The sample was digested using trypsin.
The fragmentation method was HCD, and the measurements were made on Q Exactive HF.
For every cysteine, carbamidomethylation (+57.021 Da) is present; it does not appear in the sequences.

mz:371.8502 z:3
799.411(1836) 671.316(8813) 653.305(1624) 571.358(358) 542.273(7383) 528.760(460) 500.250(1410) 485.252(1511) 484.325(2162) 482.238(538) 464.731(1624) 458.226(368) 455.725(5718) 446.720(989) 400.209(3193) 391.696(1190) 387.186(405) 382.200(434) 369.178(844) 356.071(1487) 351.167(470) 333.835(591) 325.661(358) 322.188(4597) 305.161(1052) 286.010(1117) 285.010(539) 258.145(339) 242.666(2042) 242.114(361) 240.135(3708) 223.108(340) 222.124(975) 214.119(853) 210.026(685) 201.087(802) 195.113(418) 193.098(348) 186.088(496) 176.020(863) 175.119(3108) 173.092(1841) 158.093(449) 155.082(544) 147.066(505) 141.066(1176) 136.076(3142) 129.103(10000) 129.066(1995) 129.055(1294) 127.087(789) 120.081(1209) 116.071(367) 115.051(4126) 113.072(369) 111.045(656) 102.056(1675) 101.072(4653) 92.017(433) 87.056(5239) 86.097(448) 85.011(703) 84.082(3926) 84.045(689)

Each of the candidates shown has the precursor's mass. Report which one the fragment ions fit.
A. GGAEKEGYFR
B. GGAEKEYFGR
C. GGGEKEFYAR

Chosen: A (GGAEKEGYFR).

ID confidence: 99%
Peak assignments:
  175.119 y1
  322.188 y2
  485.252 y3
  542.273 y4
  671.316 y5
  799.411 y6
  400.209 y6(2+)
  464.731 y7(2+)
  500.250 y8(2+)
  333.835 y8(3+)
  528.760 y9(2+)
  115.051 b2
  186.088 b3
  305.161 y2-NH3
  653.305 y5-H2O
  391.696 y6-NH3(2+)
  455.725 y7-H2O(2+)
  87.056 a2
  158.093 a3
  101.072 internal GA-CO
  129.066 internal GA
  173.092 internal AE-CO
  201.087 internal AE
  240.135 internal EK-H2O
  258.145 internal EK
  369.178 internal EKE-H2O
  387.186 internal EKE
  458.226 internal AEKE
  84.045 Imm-E-H2O
  84.082 Imm-K-NH3
  102.056 Imm-E
  120.081 Imm-F
  136.076 Imm-Y